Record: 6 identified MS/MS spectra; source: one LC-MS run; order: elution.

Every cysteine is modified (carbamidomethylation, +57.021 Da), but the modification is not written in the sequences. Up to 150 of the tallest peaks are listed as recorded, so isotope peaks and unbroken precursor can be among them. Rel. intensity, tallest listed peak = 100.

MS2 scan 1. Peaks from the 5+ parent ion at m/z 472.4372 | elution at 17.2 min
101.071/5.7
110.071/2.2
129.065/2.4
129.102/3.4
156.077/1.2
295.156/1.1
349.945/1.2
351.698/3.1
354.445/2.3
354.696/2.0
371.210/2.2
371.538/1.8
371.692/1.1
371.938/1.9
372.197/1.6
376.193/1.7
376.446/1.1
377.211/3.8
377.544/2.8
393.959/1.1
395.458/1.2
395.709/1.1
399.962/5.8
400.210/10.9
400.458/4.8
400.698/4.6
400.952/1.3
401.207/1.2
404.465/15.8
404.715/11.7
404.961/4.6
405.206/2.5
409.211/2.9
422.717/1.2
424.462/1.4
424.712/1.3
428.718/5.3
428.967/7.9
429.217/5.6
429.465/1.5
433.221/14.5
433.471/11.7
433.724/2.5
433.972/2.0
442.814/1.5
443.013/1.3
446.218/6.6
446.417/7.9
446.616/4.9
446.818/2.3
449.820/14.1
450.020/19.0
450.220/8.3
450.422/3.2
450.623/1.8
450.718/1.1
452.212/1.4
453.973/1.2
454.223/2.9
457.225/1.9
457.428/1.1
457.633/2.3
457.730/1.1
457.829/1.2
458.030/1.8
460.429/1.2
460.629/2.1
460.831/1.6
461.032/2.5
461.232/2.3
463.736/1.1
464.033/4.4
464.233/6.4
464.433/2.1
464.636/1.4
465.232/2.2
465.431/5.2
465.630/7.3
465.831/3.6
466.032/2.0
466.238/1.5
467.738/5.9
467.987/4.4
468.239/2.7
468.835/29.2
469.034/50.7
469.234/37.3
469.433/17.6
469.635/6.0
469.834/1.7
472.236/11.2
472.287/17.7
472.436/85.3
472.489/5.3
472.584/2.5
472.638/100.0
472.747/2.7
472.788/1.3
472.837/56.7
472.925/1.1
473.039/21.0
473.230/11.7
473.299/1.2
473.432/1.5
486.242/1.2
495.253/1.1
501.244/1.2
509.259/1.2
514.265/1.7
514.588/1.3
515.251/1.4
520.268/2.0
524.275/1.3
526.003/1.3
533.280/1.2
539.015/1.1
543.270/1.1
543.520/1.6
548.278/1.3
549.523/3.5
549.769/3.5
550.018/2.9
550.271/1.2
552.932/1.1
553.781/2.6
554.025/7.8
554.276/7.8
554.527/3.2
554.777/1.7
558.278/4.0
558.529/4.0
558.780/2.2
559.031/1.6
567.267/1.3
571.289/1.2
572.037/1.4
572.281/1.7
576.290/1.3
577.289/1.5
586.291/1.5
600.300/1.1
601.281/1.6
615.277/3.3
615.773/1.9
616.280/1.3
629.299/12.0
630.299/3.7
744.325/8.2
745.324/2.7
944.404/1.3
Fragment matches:
m/z 472.638: precursor^5 isotope
m/z 472.436: precursor^5
m/z 472.837: precursor^5 2nd isotope
m/z 469.034: precursor-NH3^5
m/z 469.234: precursor-NH3^5 isotope
m/z 468.835: precursor-H2O^5
m/z 473.039: precursor^5 3rd isotope
m/z 469.433: precursor-NH3^5 2nd isotope
m/z 629.299: b7
m/z 744.325: b8
m/z 469.635: precursor-NH3^5 3rd isotope
m/z 101.071: a2
m/z 400.698: y6-NH3++
m/z 377.211: y8+++
m/z 630.299: b7 isotope
m/z 615.277: b12++
m/z 351.698: y5++
m/z 409.211: y6++
m/z 377.544: y8+++ isotope
m/z 745.324: b8 isotope
m/z 461.032: y19^5
m/z 129.065: b2
m/z 461.232: y19^5 isotope
m/z 615.773: b12++ isotope
m/z 372.197: b4
m/z 577.289: y13+++
m/z 514.588: b14+++
m/z 944.404: b10
m/z 616.280: b12++ 2nd isotope
m/z 571.289: int. ERER
m/z 552.932: b15+++
Call: GASRAADDAERERRDREERL (0.90)
Formula: C91H156N38O36
Neutral mass: 2357.150 Da

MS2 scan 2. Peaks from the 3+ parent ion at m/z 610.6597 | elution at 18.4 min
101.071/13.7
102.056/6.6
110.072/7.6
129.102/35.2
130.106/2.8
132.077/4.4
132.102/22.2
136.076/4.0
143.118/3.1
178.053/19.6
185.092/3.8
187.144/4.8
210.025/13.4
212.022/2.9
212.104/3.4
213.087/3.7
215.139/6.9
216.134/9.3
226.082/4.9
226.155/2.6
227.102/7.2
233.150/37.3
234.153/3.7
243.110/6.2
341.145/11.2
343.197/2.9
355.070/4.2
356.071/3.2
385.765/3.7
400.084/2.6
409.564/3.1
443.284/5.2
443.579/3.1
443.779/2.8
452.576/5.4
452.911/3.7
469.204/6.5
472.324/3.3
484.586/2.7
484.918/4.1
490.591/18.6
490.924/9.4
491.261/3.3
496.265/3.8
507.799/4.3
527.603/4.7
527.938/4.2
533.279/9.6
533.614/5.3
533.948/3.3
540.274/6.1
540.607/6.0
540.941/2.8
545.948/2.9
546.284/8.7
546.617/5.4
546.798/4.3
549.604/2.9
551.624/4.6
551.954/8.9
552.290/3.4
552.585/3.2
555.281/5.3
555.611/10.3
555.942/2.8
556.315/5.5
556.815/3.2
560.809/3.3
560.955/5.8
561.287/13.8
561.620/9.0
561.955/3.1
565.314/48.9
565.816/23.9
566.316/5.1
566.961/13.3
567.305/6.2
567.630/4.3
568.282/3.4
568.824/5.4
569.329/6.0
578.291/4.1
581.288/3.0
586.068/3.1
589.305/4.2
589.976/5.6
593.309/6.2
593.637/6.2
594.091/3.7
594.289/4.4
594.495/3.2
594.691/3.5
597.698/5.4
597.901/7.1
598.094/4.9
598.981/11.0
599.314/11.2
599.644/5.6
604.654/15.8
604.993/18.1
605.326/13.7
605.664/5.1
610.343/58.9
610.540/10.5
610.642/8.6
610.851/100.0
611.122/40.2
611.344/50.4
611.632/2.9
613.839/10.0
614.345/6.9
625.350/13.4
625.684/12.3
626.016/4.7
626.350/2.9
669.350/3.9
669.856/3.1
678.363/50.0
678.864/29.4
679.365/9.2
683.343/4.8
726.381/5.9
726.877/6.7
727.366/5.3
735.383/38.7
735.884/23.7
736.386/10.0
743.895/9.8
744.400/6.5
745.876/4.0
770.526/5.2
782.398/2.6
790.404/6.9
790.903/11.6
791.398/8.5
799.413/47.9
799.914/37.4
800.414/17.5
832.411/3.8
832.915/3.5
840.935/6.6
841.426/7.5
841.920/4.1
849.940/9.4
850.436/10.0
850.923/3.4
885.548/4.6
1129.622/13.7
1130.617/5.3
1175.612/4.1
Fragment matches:
m/z 678.363: b12++
m/z 565.314: b10++
m/z 799.413: b14++
m/z 735.383: b13++
m/z 799.914: b14++ isotope
m/z 233.150: y2
m/z 678.864: b12++ isotope
m/z 565.816: b10++ isotope
m/z 735.884: b13++ isotope
m/z 132.102: y1
m/z 604.993: precursor-H2O+++ isotope
m/z 800.414: b14++ 2nd isotope
m/z 604.654: precursor-H2O+++
m/z 101.071: imm Q
m/z 1129.622: b10
m/z 605.326: precursor-H2O+++ 2nd isotope
m/z 790.903: b14-NH3++
m/z 341.145: int. PEN
m/z 736.386: b13++ 2nd isotope
m/z 850.436: b15++ isotope
m/z 613.839: b11++
m/z 849.940: b15++
m/z 216.134: b2
m/z 679.365: b12++ 2nd isotope
m/z 791.398: b14-NH3++ isotope
m/z 841.426: b15-NH3++
m/z 227.102: int. PE
m/z 614.345: b11++ isotope
m/z 790.404: b14-H2O++
m/z 215.139: y2-H2O
m/z 726.877: b13-NH3++
m/z 840.935: b15-H2O++
m/z 102.056: imm E
m/z 469.204: int. PENQ
m/z 243.110: int. NQ
m/z 726.381: b13-H2O++
m/z 1130.617: b10 isotope
m/z 443.284: b8++
m/z 770.526: b7
m/z 566.316: b10++ 2nd isotope
m/z 605.664: precursor-H2O+++ 3rd isotope
m/z 885.548: b8
m/z 507.799: b9++
m/z 841.920: b15-NH3++ isotope
m/z 669.350: b12-H2O++
m/z 185.092: int. DP-CO
m/z 234.153: y2 isotope
m/z 213.087: int. DP
m/z 385.765: b7++
m/z 472.324: b4
m/z 669.856: b12-H2O++ isotope
m/z 343.197: y3-H2O
Call: SKKKKAVDEDPENQTL (0.99)
Formula: C77H132N22O29
Neutral mass: 1828.957 Da

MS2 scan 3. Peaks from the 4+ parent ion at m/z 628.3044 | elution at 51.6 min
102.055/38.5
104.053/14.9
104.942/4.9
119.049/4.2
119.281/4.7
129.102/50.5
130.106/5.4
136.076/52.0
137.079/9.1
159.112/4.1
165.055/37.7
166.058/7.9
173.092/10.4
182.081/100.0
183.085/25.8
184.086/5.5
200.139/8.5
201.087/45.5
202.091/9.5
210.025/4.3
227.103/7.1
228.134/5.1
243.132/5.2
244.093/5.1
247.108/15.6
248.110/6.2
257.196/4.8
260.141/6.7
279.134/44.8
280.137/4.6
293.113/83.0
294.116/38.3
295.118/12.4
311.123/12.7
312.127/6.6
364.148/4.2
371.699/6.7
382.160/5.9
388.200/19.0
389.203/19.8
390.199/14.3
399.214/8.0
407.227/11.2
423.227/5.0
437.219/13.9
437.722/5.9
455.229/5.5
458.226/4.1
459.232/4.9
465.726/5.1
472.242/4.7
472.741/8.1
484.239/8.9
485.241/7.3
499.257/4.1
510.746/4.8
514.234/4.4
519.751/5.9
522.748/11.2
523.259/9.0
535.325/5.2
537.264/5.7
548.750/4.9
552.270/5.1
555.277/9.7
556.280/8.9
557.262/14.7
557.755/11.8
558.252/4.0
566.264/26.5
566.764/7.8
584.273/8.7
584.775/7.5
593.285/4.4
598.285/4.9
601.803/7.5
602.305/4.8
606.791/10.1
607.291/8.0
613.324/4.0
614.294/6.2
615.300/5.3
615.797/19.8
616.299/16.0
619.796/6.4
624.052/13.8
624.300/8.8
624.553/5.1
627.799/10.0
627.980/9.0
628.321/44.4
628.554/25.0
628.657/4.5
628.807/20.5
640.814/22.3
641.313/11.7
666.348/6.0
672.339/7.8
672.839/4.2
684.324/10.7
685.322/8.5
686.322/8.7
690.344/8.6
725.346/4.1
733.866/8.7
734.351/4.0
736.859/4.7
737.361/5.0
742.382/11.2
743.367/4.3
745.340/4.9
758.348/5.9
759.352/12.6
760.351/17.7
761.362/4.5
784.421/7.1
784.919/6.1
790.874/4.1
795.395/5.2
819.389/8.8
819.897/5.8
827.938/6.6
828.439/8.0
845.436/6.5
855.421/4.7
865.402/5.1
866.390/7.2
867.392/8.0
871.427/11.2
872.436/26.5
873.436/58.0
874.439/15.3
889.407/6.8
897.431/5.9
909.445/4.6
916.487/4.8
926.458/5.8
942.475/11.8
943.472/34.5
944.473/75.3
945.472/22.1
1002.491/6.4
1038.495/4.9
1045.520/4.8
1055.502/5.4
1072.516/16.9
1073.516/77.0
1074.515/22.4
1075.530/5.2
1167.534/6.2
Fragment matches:
m/z 182.081: y1
m/z 873.436: b7
m/z 136.076: imm Y
m/z 279.134: y2
m/z 102.055: imm E
m/z 566.264: b10++
m/z 183.085: y1 isotope
m/z 640.814: y10++
m/z 389.203: y6-H2O++
m/z 615.797: b11++
m/z 616.299: b11++ isotope
m/z 874.439: b7 isotope
m/z 104.053: imm M
m/z 557.262: b10-H2O++
m/z 390.199: y3-NH3
m/z 437.219: b7++
m/z 624.052: precursor-NH3++++
m/z 557.755: b10-NH3++
m/z 641.313: y10++ isotope
m/z 742.382: b6
m/z 407.227: y3
m/z 522.748: b9++
m/z 606.791: b11-H2O++
m/z 137.079: imm Y isotope
m/z 819.389: y14++
m/z 624.300: precursor-NH3++++ isotope
m/z 584.273: y9++
m/z 733.866: y12++
m/z 690.344: y11++
m/z 607.291: b11-H2O++ isotope
m/z 566.764: b10++ isotope
m/z 672.339: b12++
m/z 584.775: y9++ isotope
m/z 371.699: b6++
m/z 1167.534: y9
m/z 437.722: b7++ isotope
m/z 519.751: y8++
m/z 819.897: y14++ isotope
m/z 184.086: y1 2nd isotope
m/z 455.229: y7++
m/z 535.325: y4
m/z 795.395: y6
m/z 624.553: precursor-NH3++++ 2nd isotope
m/z 465.726: b8++
m/z 737.361: b13++ isotope
m/z 1038.495: y8
m/z 510.746: y8-H2O++
m/z 855.421: b7-H2O
m/z 736.859: b13++
m/z 280.137: y2 isotope
m/z 909.445: y7
m/z 514.234: b9-NH3++
m/z 672.839: b12++ isotope
m/z 725.346: b6-NH3
m/z 790.874: y13++
m/z 558.252: b10-NH3++ isotope
Call: KNRDVEMGNSVIEENEMKKPY (0.99)
Formula: C105H172N30O37S2
Neutral mass: 2509.188 Da

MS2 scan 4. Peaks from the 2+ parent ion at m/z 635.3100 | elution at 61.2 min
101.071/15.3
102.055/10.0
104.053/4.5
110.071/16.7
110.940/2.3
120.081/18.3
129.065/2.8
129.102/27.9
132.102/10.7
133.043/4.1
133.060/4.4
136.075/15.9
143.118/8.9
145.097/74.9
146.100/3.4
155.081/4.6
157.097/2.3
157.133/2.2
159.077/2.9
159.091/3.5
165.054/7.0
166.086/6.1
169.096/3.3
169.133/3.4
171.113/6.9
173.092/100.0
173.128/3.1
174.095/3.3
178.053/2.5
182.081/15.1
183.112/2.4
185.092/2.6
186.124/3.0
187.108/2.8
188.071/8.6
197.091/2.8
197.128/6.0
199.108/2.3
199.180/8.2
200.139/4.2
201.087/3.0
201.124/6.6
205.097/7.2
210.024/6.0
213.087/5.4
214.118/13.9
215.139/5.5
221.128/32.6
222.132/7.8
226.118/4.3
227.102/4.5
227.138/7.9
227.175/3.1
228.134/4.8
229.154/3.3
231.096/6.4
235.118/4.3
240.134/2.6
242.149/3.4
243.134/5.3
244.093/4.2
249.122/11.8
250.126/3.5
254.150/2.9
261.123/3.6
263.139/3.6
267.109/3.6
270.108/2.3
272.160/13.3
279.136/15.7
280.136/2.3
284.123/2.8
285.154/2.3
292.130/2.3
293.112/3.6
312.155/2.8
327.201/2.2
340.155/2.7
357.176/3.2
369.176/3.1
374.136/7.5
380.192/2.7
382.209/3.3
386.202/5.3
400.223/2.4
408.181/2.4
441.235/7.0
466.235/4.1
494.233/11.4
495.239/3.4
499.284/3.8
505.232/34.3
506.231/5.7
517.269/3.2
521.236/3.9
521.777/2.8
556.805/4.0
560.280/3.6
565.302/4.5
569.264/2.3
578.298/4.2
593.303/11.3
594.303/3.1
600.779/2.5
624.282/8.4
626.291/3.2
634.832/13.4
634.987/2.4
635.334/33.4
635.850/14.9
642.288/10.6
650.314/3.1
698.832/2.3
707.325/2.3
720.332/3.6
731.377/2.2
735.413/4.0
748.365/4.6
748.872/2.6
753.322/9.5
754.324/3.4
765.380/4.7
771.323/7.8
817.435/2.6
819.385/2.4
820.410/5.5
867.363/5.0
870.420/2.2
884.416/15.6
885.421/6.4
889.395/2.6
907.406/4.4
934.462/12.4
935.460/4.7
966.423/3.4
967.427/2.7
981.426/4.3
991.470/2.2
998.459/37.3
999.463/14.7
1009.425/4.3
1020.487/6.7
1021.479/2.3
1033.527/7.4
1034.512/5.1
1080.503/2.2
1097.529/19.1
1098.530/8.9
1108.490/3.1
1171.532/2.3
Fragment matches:
m/z 173.092: b2
m/z 145.097: a2
m/z 998.459: y8
m/z 505.232: y4
m/z 1097.529: y9
m/z 110.071: imm H
m/z 279.136: y2
m/z 884.416: y7
m/z 999.463: y8 isotope
m/z 214.118: int. VN
m/z 272.160: b3
m/z 934.462: y8-CH4SO
m/z 494.233: int. NLEH
m/z 132.102: y1
m/z 642.288: y5
m/z 102.055: imm E
m/z 753.322: y6-H2O
m/z 143.118: int. AV-CO
m/z 1098.530: y9 isotope
m/z 624.282: y5-H2O
m/z 374.136: int. PEM[Oxidation]
m/z 1033.527: y9-CH4SO
m/z 441.235: y4-CH4SO
m/z 171.113: int. AV
m/z 885.421: y7 isotope
m/z 506.231: y4 isotope
m/z 215.139: y2-CH4SO
m/z 386.202: b4
m/z 243.134: int. LE
m/z 228.134: int. NL
m/z 935.460: y8-CH4SO isotope
m/z 748.365: b7-NH3
m/z 155.081: b2-H2O
m/z 227.102: int. PE
m/z 104.053: imm M
m/z 981.426: y8-NH3
m/z 235.118: int. HP
m/z 200.139: int. NL-CO
m/z 499.284: b5
m/z 267.109: int. EH
m/z 495.239: int. NLEH isotope
m/z 146.100: a2 isotope
m/z 754.324: y6-H2O isotope
m/z 174.095: b2 isotope
m/z 357.176: int. NLE
m/z 369.176: b4-NH3
m/z 186.124: int. VN-CO
m/z 254.150: b3-H2O
m/z 380.192: int. LEH
m/z 408.181: y3
m/z 285.154: int. AVN
m/z 199.108: int. PE-CO
m/z 280.136: y2 isotope
m/z 327.201: int. VNL
m/z 1080.503: y9-NH3
Call: TAVNLEHPEM[Oxidation]L (0.99)
Formula: C54H88N14O19S
Neutral mass: 1268.605 Da

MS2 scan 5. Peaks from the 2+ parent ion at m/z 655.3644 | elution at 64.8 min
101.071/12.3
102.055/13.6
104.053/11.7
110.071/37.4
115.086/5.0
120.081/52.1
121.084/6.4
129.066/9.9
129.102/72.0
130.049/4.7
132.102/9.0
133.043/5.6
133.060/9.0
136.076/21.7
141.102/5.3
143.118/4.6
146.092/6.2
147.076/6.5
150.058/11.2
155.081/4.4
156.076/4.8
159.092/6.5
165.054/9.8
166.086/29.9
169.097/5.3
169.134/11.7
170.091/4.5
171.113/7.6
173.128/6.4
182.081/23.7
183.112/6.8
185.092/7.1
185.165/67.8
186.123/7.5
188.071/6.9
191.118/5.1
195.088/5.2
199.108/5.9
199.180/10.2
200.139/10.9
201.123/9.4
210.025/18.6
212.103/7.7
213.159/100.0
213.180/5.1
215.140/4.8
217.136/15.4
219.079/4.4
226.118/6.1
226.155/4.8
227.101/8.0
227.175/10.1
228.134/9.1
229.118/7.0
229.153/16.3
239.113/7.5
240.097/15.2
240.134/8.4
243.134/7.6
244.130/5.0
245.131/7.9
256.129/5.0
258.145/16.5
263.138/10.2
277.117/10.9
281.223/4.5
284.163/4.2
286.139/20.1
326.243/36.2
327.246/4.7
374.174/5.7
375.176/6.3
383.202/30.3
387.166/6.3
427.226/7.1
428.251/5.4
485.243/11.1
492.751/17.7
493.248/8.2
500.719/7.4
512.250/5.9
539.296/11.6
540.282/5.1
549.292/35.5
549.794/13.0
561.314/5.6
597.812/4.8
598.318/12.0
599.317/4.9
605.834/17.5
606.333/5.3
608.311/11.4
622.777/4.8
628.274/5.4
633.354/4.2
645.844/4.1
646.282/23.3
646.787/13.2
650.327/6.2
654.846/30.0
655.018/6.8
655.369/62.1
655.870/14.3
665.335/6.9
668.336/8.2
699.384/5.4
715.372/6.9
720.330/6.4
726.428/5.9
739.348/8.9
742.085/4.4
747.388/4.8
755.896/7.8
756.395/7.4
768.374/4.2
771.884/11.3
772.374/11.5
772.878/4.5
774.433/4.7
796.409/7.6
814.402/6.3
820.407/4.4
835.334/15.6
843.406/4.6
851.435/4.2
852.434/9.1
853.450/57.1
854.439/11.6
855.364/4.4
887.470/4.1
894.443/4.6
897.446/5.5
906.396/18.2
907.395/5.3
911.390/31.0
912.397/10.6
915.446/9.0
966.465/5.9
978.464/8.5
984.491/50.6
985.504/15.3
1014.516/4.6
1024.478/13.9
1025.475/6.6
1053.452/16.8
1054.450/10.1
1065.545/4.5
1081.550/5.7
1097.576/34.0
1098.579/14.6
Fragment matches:
m/z 213.159: b2
m/z 185.165: a2
m/z 655.369: precursor++
m/z 853.450: y9
m/z 984.491: y10
m/z 110.071: imm H
m/z 326.243: b3
m/z 549.292: y11++
m/z 1097.576: y11
m/z 383.202: y4
m/z 286.139: int. EGV
m/z 492.751: y10++
m/z 605.834: y12++
m/z 1098.579: y11 isotope
m/z 655.870: precursor++ isotope
m/z 102.055: imm E
m/z 549.794: y11++ isotope
m/z 104.053: imm M
m/z 539.296: y6
m/z 228.134: y3-H2O
m/z 132.102: y1
m/z 668.336: y7
m/z 493.248: y10++ isotope
m/z 171.113: y2-H2O
m/z 427.226: y9++
m/z 650.327: y7-H2O
m/z 561.314: b11++
m/z 606.333: y12++ isotope
m/z 540.282: y11-H2O++
m/z 327.246: b3 isotope
Call: VLLMGKEGVHGGL (0.90)
Formula: C58H100N16O16S
Neutral mass: 1308.714 Da

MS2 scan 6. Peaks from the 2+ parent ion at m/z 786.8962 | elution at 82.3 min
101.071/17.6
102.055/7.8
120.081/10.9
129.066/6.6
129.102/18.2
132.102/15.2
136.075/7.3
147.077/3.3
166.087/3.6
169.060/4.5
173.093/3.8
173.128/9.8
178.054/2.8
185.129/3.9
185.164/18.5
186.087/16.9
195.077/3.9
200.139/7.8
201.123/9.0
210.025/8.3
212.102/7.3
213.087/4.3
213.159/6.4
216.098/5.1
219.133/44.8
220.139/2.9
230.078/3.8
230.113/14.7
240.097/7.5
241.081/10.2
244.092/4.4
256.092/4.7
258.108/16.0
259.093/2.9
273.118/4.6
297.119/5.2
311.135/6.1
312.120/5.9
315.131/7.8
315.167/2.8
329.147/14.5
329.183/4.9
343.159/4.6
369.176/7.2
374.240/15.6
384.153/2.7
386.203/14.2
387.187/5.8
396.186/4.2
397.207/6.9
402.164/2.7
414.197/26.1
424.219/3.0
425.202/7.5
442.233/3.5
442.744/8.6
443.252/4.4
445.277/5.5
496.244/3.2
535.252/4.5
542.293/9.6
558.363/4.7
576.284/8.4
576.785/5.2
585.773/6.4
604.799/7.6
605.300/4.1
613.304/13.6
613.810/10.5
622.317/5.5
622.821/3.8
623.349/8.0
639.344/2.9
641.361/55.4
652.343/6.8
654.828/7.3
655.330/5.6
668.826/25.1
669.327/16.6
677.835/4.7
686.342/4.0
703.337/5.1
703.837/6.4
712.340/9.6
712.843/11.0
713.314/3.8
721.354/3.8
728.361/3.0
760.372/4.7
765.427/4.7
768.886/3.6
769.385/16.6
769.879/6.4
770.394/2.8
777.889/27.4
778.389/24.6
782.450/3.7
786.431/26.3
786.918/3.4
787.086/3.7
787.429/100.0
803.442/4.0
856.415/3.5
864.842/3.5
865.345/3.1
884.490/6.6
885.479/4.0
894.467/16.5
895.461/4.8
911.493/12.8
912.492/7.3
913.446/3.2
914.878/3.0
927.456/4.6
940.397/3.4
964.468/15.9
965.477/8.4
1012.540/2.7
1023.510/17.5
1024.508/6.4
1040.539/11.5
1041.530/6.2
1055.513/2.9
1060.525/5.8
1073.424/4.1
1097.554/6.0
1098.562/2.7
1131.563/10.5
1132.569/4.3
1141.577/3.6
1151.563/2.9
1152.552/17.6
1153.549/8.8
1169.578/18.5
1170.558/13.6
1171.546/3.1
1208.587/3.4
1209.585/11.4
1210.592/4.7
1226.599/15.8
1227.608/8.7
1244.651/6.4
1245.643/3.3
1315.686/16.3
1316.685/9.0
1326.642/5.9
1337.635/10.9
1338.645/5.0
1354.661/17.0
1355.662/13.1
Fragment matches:
m/z 219.133: y2
m/z 777.889: precursor-H2O++
m/z 668.826: b12-H2O++
m/z 778.389: precursor-H2O++ isotope
m/z 1169.578: b10
m/z 101.071: a1
m/z 1152.552: b10-NH3
m/z 1023.510: b9-NH3
m/z 1354.661: b12
m/z 186.087: int. GQ
m/z 669.327: b12-H2O++ isotope
m/z 894.467: b8-NH3
m/z 1315.686: y12
m/z 258.108: b2
m/z 1226.599: b11
m/z 132.102: y1
m/z 230.113: a2
m/z 329.147: b3
m/z 386.203: y4-H2O
m/z 1355.662: b12 isotope
m/z 911.493: b8
m/z 1040.539: b9
m/z 1209.585: b11-NH3
m/z 712.843: b13-NH3++
m/z 1337.635: b12-NH3
m/z 1131.563: y10
m/z 241.081: b2-NH3
m/z 712.340: b13-H2O++
m/z 201.123: y2-H2O
m/z 1316.685: y12 isotope
m/z 1153.549: b10-NH3 isotope
m/z 1227.608: b11 isotope
m/z 576.284: b10-H2O++
m/z 315.131: int. EGQ
m/z 102.055: imm E
m/z 604.799: b11-H2O++
m/z 425.202: b4-NH3
m/z 240.097: b2-H2O
m/z 912.492: b8 isotope
m/z 652.343: b6-NH3
m/z 1244.651: y11
m/z 1024.508: b9-NH3 isotope
m/z 311.135: b3-H2O
m/z 312.120: b3-NH3
m/z 387.187: y4-NH3
m/z 1060.525: y9
m/z 576.785: b10-H2O++ isotope
m/z 297.119: int. EGQ-H2O
m/z 216.098: int. QS
m/z 1338.645: b12-NH3 isotope
m/z 329.183: y3-H2O
m/z 765.427: b7-NH3
m/z 677.835: b12++
m/z 1210.592: b11-NH3 isotope
m/z 273.118: int. GQS
m/z 1132.569: y10 isotope
m/z 605.300: b11-H2O++ isotope
m/z 185.129: int. AL
m/z 721.354: b13++
m/z 782.450: b7
m/z 1141.577: a10
m/z 442.233: b4
m/z 1208.587: b11-H2O
m/z 496.244: b5-NH3
m/z 424.219: b4-H2O
m/z 259.093: int. EE
m/z 1151.563: b10-H2O
m/z 220.139: y2 isotope
m/z 1012.540: a9
m/z 402.164: int. EGQS
Call: QEALARLEEEGQSL (0.99)
Formula: C65H109N19O26
Neutral mass: 1571.778 Da

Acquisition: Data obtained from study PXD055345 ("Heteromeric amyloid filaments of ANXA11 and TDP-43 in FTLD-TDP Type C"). The sample comes from Homo sapiens. Experimental condition: material: prefrontal cortex, sarkosyl-insoluble filament extract; clinical group: FTLD-TDP type C; extract: sarkosyl-insoluble, chymotrypsin digest; fraction: 1. Enzyme used for proteolysis: chymotrypsin. The spectra come from Q Exactive Plus, and fragmentation was by HCD.